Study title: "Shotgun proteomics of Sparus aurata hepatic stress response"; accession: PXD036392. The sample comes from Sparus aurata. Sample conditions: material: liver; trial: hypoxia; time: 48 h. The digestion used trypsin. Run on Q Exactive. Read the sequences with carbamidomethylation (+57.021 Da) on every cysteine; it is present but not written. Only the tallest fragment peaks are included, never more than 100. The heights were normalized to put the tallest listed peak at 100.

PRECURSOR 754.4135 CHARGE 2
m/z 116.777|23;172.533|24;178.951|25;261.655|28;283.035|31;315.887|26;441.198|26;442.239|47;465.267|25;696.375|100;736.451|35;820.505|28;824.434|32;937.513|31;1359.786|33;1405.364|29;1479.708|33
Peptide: QTEVLLQPNPNVR (good)
Modifications: none
Elemental formula: C65H110N20O21
Calculated mass: 1506.8154 Da
Error: -2.0 ppm
Explained intensity: 33%
Bonds covered: 3 of 12
Protein's organism: Sparus aurata
Order taken from the database: Q1-L5, P8-R13
Identified fragments: 696.38 y6, 824.43 y7 +Q, 937.51 y8 +L, 441.20 b4-NH3